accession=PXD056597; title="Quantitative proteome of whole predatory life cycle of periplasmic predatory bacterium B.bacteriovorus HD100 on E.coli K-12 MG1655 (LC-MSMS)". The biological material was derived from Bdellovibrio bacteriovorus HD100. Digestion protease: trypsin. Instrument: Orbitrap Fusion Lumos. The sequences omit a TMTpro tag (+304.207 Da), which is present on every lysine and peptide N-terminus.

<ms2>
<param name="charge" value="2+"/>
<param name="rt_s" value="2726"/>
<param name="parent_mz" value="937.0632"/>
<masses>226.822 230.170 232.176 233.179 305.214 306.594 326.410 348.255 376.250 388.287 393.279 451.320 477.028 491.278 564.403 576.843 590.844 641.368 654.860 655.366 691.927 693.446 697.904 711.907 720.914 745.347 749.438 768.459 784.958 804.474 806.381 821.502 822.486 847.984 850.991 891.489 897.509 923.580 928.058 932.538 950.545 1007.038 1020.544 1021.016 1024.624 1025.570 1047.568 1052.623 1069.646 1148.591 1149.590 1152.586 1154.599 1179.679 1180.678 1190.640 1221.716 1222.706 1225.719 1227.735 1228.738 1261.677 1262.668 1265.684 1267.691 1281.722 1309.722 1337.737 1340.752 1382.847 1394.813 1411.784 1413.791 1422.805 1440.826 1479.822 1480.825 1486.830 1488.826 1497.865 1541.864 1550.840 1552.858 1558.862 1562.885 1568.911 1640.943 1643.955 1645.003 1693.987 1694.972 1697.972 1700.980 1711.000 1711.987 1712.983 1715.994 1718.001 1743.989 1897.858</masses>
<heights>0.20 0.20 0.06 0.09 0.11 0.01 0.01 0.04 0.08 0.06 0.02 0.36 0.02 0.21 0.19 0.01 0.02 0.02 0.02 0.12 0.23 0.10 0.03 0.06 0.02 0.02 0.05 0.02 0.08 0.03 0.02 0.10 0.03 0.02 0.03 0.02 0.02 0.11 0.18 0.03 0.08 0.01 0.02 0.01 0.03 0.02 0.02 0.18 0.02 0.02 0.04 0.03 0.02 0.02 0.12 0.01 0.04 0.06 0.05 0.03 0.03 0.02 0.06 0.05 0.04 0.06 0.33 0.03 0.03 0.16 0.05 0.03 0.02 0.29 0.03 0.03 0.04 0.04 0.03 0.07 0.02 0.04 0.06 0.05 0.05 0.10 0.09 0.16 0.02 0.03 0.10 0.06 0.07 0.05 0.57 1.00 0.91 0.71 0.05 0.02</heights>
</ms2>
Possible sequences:
1) ADKEQEIK (confidence 0.99)
Formula: C64[13C]21H144N14[15N]6O25
Backbone bonds with an ion: 7 of 7
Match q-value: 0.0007
Organism: Bdellovibrio bacteriovorus
Observed mass: 1872.112 Da
Assignments: tag ion = 305.21 | a1 = 348.26 | b1 = 376.25 | y1 = 451.32 | b2 = 491.28 | y2 = 564.40 | b5 2+ = 590.84 | b6 2+ = 655.37 | y6 2+ = 691.93 | y3 = 693.45 | b7 2+ = 711.91 | y7 2+ = 749.44 | y4-NH3 = 804.47 | y4 = 821.50 | b3 = 923.58 | precursor-H2O 2+ = 928.06 | y5-H2O = 932.54 | y5 = 950.55 | a4 = 1024.62 | b4 = 1052.62 | b5 = 1180.68 | a6 = 1281.72 | b6 = 1309.72 | y6 = 1382.85 | a7 = 1394.81 | b7 = 1422.81 | y7 = 1497.87